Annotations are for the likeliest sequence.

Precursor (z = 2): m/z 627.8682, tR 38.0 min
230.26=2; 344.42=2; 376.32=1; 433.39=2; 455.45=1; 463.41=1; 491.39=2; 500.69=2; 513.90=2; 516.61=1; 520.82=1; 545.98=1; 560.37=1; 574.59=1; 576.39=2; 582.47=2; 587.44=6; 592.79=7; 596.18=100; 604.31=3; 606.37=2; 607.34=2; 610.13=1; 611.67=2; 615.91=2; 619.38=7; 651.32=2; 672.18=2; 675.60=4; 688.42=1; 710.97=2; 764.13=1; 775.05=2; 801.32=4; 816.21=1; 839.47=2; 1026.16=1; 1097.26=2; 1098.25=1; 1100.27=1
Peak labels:
491.39	b2+
604.31	b3+
675.60	b4+
587.44	b3-NH3+
Peptide matches:
1. (tmt)-NFIAM(ox)GK(tmt) - strong, 90%
Modifications: a TMT 6/10/11-plex tag on the N-terminus, oxidation on M5 and a TMT 6/10/11-plex tag on K7
Formula: C51[13C]8H97N11[15N]2O14S
Monoisotopic mass: 1253.7208 Da
Intensity explained: 8%
Bonds covered: 3 of 6
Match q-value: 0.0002

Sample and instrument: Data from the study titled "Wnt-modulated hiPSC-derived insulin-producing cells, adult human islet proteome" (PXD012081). The sample was taken from Homo sapiens. Experimental condition: run type: fraction series; material: hiPSC-derived pancreatic endocrine cells and adult pancreatic islets (mixed in TMT pool); extract: basic pH reversed-phase peptide fraction. Cleavage enzyme: trypsin. The measurements used Orbitrap Fusion as the mass spectrometer and CID for fragmentation. The fragment scans are low resolution (about ±0.5 m/z).